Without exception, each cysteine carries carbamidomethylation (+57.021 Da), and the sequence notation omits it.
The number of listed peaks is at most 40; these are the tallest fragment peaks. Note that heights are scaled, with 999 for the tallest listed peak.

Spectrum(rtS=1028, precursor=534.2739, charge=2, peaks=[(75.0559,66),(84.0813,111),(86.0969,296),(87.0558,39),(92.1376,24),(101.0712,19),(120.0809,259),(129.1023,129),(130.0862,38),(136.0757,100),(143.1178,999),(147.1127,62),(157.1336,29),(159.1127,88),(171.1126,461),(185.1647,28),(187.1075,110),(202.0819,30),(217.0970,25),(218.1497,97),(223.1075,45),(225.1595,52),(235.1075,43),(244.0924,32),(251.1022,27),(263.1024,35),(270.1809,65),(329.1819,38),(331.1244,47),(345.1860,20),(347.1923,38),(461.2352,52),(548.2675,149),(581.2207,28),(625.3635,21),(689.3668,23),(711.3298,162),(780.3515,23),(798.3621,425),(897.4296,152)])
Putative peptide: GIVSYSNEAK
Match confidence: 99%
Modifications: none
Formula: C46H74N12O17
Matched intensity: 85%
Bond coverage: 8 of 9
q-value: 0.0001
Source protein: Putative competence-damage inducible protein (cinA, A3DEA5)
Protein positions: 300-309
Organism: Acetivibrio thermocellus
Residues the ladder does not order: G1-I2
Peak assignments:
- 147.1127: y1+
- 218.1497: y2+
- 347.1923: y3+
- 461.2352: y4+
- 548.2675: y5+
- 711.3298: y6+
- 798.3621: y7+
- 897.4296: y8+
- 171.1126: b2+
- 270.1809: b3+
- 129.1023: y1-H2O+
- 130.0862: y1-NH3+
- 329.1819: y3-H2O+
- 780.3515: y7-H2O+
- 143.1178: a2+
- 159.1127: internal VS-CO
- 187.1075: internal VS
- 202.0819: internal SN
- 223.1075: internal SY-CO
- 244.0924: internal NE
- 251.1022: internal SY
- 331.1244: internal SNE
- 84.0813: imm(K-NH3)
- 86.0969: imm(L/I)
- 87.0558: imm(N)
- 136.0757: imm(Y)

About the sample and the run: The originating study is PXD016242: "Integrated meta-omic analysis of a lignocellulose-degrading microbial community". Sample details: organism: SEM1b microbial consortium (Ruminiclostridium thermocellum, Coprothermobacter proteolyticus, Methanothermobacter thermautotrophicus and others); material: cells from culture; medium: spruce cellulose medium; time: 23 h. Enzyme used for proteolysis: trypsin. These are HCD spectra acquired on Q Exactive.